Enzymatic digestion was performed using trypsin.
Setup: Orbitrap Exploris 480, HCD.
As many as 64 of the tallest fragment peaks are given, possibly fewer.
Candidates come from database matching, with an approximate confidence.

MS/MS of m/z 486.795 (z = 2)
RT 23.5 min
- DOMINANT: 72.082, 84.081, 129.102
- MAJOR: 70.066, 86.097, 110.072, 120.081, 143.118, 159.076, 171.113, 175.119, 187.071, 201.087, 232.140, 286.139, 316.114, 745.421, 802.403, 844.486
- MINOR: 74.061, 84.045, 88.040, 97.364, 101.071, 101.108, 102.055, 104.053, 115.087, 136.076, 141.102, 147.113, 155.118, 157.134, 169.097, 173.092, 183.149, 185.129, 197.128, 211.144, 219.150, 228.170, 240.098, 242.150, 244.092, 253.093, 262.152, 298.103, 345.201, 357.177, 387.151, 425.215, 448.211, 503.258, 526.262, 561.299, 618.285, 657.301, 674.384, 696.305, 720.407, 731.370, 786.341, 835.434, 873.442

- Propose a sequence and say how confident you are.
  KVALITDGR
Estimated probability: 99%

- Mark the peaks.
  imm V 72.082, imm T 74.061, imm K-NH3 84.081, imm L/I 86.097, imm D 88.040, a1 101.108, y1 175.119, b2-NH3 211.144, b2 228.170, y2 232.140, y4 448.211, y5 561.299, y6 674.384, y7 745.421, y8 844.486

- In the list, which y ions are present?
  y1, y2, y4, y5, y6, y7 and y8.

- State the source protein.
  Dihydroxy-acid dehydratase (ilvD, A1B3I2), residues 469 to 477.

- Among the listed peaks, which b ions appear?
  b2.